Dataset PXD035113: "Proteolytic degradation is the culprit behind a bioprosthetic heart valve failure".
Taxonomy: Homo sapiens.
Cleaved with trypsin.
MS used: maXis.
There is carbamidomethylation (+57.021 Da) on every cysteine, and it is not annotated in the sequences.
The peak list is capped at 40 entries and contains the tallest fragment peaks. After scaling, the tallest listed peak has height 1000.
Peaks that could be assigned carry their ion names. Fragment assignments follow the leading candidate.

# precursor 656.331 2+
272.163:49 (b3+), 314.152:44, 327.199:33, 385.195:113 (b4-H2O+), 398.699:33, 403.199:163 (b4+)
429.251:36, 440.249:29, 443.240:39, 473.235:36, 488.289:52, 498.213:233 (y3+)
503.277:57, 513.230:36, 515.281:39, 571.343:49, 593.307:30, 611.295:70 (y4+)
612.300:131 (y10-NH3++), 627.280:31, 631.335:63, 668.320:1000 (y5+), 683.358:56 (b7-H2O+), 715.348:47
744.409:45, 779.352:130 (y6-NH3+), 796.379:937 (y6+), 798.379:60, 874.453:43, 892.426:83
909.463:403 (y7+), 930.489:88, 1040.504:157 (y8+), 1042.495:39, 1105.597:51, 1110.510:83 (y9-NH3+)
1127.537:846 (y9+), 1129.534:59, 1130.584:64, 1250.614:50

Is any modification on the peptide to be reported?
No, nothing to report.

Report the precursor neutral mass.
First m/z − 1.00728, then × 2: 1310.647 Da.

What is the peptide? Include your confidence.
  AISMLQGLCYR (0.99)